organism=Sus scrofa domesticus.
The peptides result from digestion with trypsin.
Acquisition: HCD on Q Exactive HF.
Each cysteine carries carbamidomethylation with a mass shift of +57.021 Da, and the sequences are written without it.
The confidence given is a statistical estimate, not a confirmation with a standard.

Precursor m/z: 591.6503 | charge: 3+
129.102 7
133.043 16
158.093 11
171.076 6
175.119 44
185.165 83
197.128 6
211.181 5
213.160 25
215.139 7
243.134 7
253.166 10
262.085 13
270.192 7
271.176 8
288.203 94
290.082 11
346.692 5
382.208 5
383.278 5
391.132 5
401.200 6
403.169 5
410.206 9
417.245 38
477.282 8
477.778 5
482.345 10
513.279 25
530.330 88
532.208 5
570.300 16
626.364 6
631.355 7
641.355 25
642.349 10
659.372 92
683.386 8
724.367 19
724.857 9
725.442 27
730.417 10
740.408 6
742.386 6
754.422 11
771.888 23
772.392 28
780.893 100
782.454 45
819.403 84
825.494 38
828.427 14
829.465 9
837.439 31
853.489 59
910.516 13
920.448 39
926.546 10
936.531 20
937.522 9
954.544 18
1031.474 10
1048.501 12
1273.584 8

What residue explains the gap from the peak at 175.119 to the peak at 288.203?
A difference of 113.084 is observed; it matches leucine or isoleucine (L/I), residue mass 113.084.

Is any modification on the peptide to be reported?
Nope.

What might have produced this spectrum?
VILRQDGATCELEIR [0.99]

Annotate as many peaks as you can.
133.04 C(cam) immonium
158.09 y1-NH3
175.12 y1
185.17 a2
213.16 b2
215.14 internal EL-CO
243.13 internal EL
262.09 internal TC
270.19 y2-H2O
271.18 y2-NH3
288.20 y2
290.08 internal CE
383.28 internal ILR
391.13 internal TCE
401.20 y6-H2O++
410.21 y6++
417.25 y3
482.35 b4
513.28 internal LRQD
530.33 y4
532.21 internal CELE
642.35 y5-NH3
659.37 y5
771.89 y13-H2O++
772.39 y13-H2O++ 13C
780.89 y13++
782.45 b7
819.40 y6
825.49 a8
828.43 y14-H2O++
837.44 y14++
853.49 b8
920.45 y7
926.55 a9
936.53 b9-H2O
954.54 b9
1031.47 y9-NH3
1048.50 y9
1273.58 y11-H2O